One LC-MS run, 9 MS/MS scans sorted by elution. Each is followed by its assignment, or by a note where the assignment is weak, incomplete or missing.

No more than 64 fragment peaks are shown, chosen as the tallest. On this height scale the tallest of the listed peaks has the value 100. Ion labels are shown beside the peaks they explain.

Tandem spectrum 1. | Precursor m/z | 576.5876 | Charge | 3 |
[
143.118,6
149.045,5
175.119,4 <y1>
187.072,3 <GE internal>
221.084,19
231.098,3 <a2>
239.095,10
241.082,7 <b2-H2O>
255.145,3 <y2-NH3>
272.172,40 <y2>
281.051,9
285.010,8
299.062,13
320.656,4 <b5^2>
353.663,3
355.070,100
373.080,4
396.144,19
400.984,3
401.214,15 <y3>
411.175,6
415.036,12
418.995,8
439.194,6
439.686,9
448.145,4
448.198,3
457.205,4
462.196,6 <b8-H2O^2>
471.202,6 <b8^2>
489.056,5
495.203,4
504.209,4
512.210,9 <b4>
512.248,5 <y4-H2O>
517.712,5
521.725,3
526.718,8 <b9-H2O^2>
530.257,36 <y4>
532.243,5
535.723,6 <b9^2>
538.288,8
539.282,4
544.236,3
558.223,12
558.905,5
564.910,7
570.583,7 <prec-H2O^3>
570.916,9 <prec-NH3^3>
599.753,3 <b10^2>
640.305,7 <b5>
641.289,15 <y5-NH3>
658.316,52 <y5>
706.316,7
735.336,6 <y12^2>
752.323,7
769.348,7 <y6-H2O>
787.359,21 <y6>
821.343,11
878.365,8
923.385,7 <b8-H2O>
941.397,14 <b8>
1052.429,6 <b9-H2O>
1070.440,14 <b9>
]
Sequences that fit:
  EED[Dehydrated]RKDGEEQEEPR | 0.65
  E[Dehydrated]EDRKDGEEQEEPR | 0.05
  EE[Dehydrated]DRKDGEEQEEPR | 0.05
  other | 0.25
Same sequence; the site is what is uncertain.

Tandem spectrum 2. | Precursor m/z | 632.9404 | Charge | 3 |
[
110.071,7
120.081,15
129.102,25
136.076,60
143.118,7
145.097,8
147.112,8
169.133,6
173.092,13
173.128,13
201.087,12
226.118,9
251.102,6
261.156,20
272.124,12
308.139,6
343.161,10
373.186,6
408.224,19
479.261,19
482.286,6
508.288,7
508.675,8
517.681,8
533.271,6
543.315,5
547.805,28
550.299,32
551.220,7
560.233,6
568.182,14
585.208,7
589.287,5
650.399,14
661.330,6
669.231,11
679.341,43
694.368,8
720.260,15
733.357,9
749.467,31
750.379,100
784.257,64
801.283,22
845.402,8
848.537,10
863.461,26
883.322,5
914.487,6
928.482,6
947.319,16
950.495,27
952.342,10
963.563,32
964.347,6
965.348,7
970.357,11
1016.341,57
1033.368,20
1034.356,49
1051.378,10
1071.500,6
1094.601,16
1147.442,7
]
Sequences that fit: no reliable match

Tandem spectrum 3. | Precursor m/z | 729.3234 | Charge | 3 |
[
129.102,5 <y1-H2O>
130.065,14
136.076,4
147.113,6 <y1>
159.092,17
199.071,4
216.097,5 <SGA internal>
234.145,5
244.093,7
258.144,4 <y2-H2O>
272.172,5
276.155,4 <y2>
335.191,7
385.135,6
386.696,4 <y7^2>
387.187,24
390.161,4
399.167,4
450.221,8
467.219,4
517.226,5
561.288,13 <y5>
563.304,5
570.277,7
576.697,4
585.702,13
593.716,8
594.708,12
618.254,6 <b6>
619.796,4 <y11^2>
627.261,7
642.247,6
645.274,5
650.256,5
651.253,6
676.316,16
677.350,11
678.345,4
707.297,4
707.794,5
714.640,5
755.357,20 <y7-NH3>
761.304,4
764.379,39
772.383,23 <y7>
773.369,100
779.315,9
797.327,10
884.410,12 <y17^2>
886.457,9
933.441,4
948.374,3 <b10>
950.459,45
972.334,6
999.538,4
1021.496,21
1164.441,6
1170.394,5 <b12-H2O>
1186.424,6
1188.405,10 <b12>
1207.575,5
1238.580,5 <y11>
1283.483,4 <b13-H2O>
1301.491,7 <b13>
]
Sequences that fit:
  SPSM[Oxidation]AQDSGASELLPNGDLEK + an aluminium ion in place of three protons (+23.958 Da) (site open) | 0.40
  other | 0.60

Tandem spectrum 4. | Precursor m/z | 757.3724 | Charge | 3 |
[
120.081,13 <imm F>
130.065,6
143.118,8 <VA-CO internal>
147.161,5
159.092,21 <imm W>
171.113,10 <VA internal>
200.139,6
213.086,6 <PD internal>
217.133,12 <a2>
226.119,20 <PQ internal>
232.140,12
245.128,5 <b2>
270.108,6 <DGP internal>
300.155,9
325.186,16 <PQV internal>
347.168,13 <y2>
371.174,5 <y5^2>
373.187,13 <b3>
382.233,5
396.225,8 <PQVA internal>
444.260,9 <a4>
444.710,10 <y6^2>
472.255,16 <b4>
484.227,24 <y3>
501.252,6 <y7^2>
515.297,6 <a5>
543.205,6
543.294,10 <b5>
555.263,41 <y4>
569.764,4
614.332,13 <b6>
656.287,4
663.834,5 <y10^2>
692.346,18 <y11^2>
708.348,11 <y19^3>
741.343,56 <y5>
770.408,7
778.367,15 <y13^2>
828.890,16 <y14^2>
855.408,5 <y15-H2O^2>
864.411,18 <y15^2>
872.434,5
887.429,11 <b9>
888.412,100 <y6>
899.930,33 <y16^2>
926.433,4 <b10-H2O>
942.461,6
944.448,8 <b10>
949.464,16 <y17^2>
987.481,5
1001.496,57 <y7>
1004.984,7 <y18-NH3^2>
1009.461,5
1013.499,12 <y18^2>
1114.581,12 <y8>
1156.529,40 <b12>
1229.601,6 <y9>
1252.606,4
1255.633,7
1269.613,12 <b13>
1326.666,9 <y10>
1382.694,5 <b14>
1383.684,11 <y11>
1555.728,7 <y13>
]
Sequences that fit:
  FPQVAATGDGPDIIFWAHD[Carbamidomethyl]R | 0.55
  other | 0.45

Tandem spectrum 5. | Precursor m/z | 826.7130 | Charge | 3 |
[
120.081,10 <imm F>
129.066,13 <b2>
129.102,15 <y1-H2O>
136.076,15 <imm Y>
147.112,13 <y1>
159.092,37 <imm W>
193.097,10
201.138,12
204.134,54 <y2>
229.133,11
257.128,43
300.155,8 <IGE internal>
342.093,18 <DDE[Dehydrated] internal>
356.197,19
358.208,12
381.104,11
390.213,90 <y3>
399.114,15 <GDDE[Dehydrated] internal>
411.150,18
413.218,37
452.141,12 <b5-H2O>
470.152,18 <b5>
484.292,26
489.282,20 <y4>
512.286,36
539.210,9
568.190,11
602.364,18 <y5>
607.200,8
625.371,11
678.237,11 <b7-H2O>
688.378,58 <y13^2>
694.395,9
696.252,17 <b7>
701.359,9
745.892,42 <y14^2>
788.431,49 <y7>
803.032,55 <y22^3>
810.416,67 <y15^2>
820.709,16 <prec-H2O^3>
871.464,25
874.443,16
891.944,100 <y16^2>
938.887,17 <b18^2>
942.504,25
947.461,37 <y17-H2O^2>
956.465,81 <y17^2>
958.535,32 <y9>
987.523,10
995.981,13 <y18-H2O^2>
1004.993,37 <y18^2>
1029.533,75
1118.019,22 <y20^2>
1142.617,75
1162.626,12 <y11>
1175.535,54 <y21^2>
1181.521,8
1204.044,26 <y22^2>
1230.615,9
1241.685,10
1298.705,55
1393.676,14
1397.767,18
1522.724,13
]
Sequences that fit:
  AGDDE[Dehydrated]PEYEDGRGFGIGELVWGK | 0.65
  AGDD[Dehydrated]EPEYEDGRGFGIGELVWGK | 0.20
  other | 0.15
Same sequence; the site is what is uncertain.

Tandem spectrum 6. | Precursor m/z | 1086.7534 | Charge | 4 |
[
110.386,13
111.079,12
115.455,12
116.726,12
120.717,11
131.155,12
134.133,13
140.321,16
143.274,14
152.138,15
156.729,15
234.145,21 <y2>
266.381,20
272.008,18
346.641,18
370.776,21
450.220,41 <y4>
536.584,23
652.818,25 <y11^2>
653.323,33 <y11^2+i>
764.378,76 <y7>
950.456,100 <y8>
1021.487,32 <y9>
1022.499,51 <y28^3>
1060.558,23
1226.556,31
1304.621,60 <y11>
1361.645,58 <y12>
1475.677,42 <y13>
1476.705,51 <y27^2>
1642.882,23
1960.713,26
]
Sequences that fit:
  NKHMNADTDYSIAEAAFNK[Acetyl]GETAMTINGPWAWSNIDTSK as its M+2 isotope | 0.40
  NK[Acetyl]HMNADTDYSIAEAAFNKGETAMTINGPWAWSNIDTSK as its M+2 isotope | 0.35
  [Acetyl]-NKHMNADTDYSIAEAAFNKGETAMTINGPWAWSNIDTSK as its M+2 isotope | 0.10
  other | 0.15
Same sequence; the site is what is uncertain.

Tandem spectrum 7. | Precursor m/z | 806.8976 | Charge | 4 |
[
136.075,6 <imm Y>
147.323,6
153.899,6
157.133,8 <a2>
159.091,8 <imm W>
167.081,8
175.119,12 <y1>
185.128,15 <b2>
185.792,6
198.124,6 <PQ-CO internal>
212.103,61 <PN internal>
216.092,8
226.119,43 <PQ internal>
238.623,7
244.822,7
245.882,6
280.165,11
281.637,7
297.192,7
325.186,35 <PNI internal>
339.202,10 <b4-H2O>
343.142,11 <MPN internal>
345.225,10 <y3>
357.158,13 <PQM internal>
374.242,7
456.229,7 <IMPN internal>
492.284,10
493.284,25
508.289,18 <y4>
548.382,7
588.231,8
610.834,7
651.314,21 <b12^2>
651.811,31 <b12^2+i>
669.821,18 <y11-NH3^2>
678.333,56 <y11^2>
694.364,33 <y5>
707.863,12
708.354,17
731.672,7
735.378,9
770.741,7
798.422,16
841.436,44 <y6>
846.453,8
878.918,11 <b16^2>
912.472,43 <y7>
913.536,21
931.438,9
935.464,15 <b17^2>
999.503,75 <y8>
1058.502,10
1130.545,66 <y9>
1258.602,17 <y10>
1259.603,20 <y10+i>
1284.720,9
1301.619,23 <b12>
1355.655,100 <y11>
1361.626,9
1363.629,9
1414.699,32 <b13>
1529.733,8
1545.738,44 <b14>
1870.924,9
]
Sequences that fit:
  IAATMENAQK[Carbamidomethyl]GEIMPNIPQMSAFWYAVR | 0.40
  IAATMENAQKGE[Carbamidomethyl]IMPNIPQMSAFWYAVR | 0.15
  IAATME[Carbamidomethyl]NAQKGEIMPNIPQMSAFWYAVR | 0.15
  IAATM[Carbamidomethyl]ENAQKGEIMPNIPQMSAFWYAVR | 0.05
  other | 0.25
Same sequence; the site is what is uncertain.

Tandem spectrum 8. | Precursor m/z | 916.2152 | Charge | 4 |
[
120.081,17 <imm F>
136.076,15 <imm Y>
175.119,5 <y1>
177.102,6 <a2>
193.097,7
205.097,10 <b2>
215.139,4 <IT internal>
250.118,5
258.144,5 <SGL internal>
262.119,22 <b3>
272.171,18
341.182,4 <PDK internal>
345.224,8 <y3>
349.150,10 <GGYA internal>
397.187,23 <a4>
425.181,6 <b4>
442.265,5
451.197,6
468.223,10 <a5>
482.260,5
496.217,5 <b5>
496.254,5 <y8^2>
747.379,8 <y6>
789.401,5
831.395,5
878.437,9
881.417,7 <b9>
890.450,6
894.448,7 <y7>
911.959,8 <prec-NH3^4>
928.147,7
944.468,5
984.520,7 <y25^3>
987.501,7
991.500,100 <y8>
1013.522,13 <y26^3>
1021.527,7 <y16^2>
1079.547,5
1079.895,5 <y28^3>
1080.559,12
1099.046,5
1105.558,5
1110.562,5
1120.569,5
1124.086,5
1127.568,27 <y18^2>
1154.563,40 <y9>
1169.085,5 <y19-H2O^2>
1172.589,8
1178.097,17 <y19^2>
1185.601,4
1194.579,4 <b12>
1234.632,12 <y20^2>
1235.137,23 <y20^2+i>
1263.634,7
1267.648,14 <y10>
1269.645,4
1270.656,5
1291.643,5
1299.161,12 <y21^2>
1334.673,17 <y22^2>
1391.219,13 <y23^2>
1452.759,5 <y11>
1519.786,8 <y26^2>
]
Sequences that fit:
  FGGYAQSGLLAEITPDKAFQDK[Carbamidomethyl]LYPFTWDAVR | 0.70
  FGGYAQSGLLAEITPDK[Carbamidomethyl]AFQDKLYPFTWDAVR | 0.10
  FGGYAQSGLLAEITPDKAFQD[Carbamidomethyl]KLYPFTWDAVR | 0.05
Same sequence; the site is what is uncertain.

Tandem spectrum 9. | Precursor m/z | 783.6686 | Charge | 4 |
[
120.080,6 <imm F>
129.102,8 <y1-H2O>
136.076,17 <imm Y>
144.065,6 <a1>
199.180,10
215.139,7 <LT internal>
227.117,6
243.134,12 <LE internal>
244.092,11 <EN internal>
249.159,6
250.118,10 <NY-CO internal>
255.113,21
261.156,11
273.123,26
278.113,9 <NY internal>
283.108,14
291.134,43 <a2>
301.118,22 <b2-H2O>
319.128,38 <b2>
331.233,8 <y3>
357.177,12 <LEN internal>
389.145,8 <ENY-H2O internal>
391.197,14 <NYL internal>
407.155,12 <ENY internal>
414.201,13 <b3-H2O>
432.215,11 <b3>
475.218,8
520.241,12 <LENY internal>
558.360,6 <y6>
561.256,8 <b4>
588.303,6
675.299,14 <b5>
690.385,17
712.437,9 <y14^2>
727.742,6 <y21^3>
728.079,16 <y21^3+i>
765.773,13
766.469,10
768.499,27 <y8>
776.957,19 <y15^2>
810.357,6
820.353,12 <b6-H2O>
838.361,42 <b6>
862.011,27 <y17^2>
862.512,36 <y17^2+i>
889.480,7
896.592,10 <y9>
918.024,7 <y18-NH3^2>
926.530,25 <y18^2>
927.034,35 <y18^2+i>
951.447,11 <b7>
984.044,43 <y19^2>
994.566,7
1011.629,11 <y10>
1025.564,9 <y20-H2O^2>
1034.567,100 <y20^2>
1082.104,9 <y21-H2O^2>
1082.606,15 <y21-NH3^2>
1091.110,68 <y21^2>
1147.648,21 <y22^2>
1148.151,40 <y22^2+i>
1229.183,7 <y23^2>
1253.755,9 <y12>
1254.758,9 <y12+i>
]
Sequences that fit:
  [Acetyl]-EFLENYLLTDEGLEAVNKDKPLGAVALK | 0.75
  other | 0.25

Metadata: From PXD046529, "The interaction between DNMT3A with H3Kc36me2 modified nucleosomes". The sample was obtained from Homo sapiens. Conditions of this sample: material: recombinant DNMT3A1 (1-427) in complex with H3Kc36me2 nucleosomes; treatment: EDC/sulfo-NHS cross-linking; extract: gel bands above DNMT3A1 1-427, tryptic digest. Proteins were proteolysed with trypsin. The mass spectrometer used for acquisition was Orbitrap Fusion Lumos.